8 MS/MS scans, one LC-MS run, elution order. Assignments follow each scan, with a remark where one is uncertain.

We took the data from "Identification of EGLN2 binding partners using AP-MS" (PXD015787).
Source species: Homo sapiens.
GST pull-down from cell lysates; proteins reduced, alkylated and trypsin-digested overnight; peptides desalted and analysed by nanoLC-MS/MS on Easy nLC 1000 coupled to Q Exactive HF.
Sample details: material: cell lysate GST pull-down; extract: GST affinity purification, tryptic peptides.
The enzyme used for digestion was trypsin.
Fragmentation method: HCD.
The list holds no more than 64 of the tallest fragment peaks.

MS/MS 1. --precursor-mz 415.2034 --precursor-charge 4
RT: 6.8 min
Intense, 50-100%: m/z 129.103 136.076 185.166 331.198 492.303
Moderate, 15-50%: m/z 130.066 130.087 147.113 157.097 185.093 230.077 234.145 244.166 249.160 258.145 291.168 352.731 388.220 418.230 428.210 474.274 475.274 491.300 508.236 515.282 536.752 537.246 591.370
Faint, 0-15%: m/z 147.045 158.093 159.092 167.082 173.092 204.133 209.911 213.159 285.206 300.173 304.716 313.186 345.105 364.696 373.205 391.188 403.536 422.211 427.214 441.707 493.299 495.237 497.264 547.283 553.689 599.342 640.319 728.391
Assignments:
147.11	y1
234.15	y2
331.20	y3
418.23	y4
515.28	y5
258.15	y5²⁺
599.34	b4
300.17	b4²⁺
728.39	b5
364.70	b5²⁺
422.21	b6²⁺
129.10	y1-H2O
130.09	y1-NH3
313.19	y3-H2O
157.10	y3-H2O²⁺
291.17	b4-H2O²⁺
230.08	int DGG
345.11	int DGGD
159.09	Imm-W
What it could be:
1) [Carbamidomethyl]-RKWAEDGGDAPSPSK [0.40]
2) RK[Carbamidomethyl]WAEDGGDAPSPSK [0.25]
These differ only in where the modification sits.

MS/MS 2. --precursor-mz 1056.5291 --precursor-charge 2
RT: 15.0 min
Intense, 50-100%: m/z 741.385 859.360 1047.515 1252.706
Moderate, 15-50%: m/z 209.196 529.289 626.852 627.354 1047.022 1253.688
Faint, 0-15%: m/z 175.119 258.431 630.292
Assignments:
175.12	y1
529.29	y4
1252.71	y11
626.85	y11²⁺
741.39	y14²⁺
630.29	b5
859.36	b8
1047.02	p-H2O²⁺
1047.52	p-NH3²⁺
627.35	y11²⁺+i
What it could be:
1) KWAEDGGDAPSPSKRPWAR as its M+1 isotope [0.60]

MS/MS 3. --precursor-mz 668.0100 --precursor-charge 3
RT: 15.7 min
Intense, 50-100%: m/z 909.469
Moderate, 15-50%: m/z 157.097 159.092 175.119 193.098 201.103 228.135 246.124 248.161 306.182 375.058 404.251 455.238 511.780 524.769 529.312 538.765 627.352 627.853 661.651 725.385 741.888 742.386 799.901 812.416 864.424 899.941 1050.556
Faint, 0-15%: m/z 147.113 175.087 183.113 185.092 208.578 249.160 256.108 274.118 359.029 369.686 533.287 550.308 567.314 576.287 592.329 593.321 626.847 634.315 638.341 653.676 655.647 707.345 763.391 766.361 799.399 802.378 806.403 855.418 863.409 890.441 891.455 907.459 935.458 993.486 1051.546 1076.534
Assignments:
147.11	y1
248.16	y2
404.25	y4
567.31	y5
725.39	y7
812.42	y8
909.47	y9
455.24	y9²⁺
593.32	b5
891.46	y9-H2O
576.29	b5-NH3
890.44	b8-NH3
1076.53	b9-NH3
538.77	b9-NH3²⁺
159.09	Imm-W
What it could be:
1) [Carbamyl]-KGVHQKEGWPSSAYGVTK [0.60]
2) KGVHQK[Carbamyl]EGWPSSAYGVTK [0.15]
3) K[Carbamyl]GVHQKEGWPSSAYGVTK [0.10]
These differ only in where the modification sits.

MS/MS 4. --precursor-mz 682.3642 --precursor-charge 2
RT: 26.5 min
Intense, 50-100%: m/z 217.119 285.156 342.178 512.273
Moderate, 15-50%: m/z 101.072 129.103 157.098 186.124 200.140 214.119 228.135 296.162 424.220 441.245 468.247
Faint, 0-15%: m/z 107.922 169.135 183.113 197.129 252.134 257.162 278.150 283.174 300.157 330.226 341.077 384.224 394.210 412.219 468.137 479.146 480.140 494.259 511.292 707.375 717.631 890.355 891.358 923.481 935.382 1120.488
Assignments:
217.12	y2
512.27	y5
923.48	y9
214.12	b2
342.18	b3
441.25	b4
300.16	y3-H2O
494.26	y5-H2O
424.22	b4-NH3
707.38	b7-NH3
186.12	a2
169.14	int VP-CO
197.13	int VP
200.14	int VQ-CO
228.14	int VQ
278.15	int PPT-H2O
296.16	int PPT
412.22	int PVSQ
101.07	Imm-Q
What it could be:
1) [Carbamidomethyl]-GVQVPVSQPPTPT [0.35]

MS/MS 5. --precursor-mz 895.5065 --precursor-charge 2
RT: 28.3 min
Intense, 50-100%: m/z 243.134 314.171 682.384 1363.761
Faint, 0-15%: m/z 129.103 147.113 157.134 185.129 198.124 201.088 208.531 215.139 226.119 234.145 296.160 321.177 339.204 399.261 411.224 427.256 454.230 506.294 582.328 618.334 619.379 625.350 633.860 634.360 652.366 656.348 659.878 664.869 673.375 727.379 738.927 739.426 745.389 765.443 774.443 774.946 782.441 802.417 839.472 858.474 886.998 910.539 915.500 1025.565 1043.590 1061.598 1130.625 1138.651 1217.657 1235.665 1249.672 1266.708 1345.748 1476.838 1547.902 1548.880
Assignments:
147.11	y1
234.15	y2
321.18	y3
506.29	y4
619.38	y5
782.44	y6
910.54	y7
1025.57	y8
1138.65	y9
1266.71	y10
633.86	y10²⁺
1363.76	y11
682.38	y11²⁺
1476.84	y12
738.93	y12²⁺
774.44	y13²⁺
243.13	b2
314.17	b3
427.26	b4
652.37	b6
129.10	y1-H2O
1249.67	y10-NH3
625.35	y10-NH3²⁺
1345.75	y11-H2O
673.38	y11-H2O²⁺
296.16	b3-H2O
634.36	b6-H2O
215.14	a2
399.26	a4
887.00	p-NH3²⁺
157.13	int AI-CO
185.13	int AI
198.12	int PQ-CO
201.09	int EA
226.12	int PQ
339.20	int IPQ
411.22	int EAIP
454.23	int PQID
582.33	int PQIDK
745.39	int PQIDKY
739.43	y12²⁺+i
774.95	y13²⁺+i
What it could be:
1) IEAIPQIDKYLK[Carbamidomethyl]SSK [0.75]

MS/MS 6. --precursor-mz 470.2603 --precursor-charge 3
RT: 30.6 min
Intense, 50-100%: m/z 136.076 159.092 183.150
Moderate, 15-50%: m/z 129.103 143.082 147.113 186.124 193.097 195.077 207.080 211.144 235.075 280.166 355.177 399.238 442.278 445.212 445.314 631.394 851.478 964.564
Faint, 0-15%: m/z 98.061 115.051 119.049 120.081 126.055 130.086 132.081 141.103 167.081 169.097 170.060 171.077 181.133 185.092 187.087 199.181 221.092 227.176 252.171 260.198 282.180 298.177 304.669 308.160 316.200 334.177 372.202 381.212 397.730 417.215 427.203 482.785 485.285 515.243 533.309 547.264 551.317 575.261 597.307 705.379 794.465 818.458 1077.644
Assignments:
147.11	y1
260.20	y2
445.31	y3
631.39	y4
316.20	y4²⁺
397.73	y5²⁺
851.48	y6
964.56	y7
482.79	y7²⁺
1077.64	y8
235.08	b2
445.21	b4
129.10	y1-H2O
130.09	y1-NH3
171.08	b2-CH4SO
381.21	b4-CH4SO
427.20	b4-H2O
551.32	b6-CH4SO
597.31	b6-H2O
207.08	a2
417.22	a4
167.08	int SP-H2O
183.15	int PI-CO
185.09	int SP
193.10	int GY-CO
199.18	int IL-CO
211.14	int PI
221.09	int GY
227.18	int IL
280.17	int SPI-H2O
298.18	int SPI
334.18	int LGY
372.20	int WK[Carbamidomethyl]
485.29	int WK[Carbamidomethyl]I
136.08	Imm-Y
159.09	Imm-W
What it could be:
1) M[Oxidation]SPILGYWK[Carbamidomethyl]IK [0.90]
Elemental formula: C67H105N15O16S | Intensity explained: 73%

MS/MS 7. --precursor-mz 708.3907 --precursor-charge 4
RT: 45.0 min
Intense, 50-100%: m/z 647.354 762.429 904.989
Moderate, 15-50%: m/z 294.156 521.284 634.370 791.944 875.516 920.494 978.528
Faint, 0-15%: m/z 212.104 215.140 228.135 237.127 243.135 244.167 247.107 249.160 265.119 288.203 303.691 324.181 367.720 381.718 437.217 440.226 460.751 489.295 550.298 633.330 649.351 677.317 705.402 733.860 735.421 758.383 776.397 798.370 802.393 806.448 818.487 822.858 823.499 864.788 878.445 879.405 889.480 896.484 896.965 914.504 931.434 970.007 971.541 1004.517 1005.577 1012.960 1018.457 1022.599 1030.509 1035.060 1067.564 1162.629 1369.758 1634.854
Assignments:
437.22	y3
550.30	y4
647.35	y5
324.18	y5²⁺
776.40	y6
889.48	y7
1369.76	y12
791.94	y14²⁺
904.99	y16²⁺
978.53	y17²⁺
1035.06	y18²⁺
294.16	b2
521.28	b5
634.37	b6
762.43	b7
381.72	b7²⁺
875.52	b8
971.54	b18²⁺
758.38	y6-H2O
896.48	y16-NH3²⁺
970.01	y17-NH3²⁺
215.14	int IE-CO
228.14	int NI
243.14	int IE
440.23	int PEGR
What it could be:
1) [Carbamidomethyl]-VHGGLLQIFPEGRPVVANIEPLFDR [0.50]
2) VH[Carbamidomethyl]GGLLQIFPEGRPVVANIEPLFDR [0.20]
These differ only in where the modification sits.

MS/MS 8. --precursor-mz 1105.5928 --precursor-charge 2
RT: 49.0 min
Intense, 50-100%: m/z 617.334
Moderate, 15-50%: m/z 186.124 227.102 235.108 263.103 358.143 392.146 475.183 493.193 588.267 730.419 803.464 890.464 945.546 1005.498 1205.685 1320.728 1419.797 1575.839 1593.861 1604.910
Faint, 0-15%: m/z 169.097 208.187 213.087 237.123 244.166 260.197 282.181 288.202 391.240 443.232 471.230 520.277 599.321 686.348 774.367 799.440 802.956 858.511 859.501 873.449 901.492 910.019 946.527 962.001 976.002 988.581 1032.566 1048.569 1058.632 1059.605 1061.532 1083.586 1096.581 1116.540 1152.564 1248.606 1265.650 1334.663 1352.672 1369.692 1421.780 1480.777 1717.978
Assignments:
260.20	y2
391.24	y3
520.28	y4
617.33	y5
730.42	y6
858.51	y7
945.55	y8
1058.63	y9
1205.69	y10
1320.73	y11
1419.80	y12
1604.91	y13
802.96	y13²⁺
1717.98	y14
859.50	y14²⁺
910.02	y15²⁺
263.10	b2
392.15	b3
493.19	b4
890.46	b7
1005.50	b8
1152.56	b9
1265.65	b10
1352.67	b11
1480.78	b12
1593.86	b13
976.00	b16²⁺
599.32	y5-H2O
475.18	b4-H2O
588.27	b5-H2O
774.37	b6-NH3
873.45	b7-NH3
1248.61	b10-NH3
1334.66	b11-H2O
1575.84	b13-H2O
235.11	a2
1096.58	p-H2O²⁺
227.10	int PE
358.14	int PEM
471.23	int LPEM
803.46	y13²⁺+i
What it could be:
1) DFETLK[Carbamidomethyl]VDFLSKLPEMLK [0.90]
Elemental formula: C102H164N22O30S | Intensity explained: 84%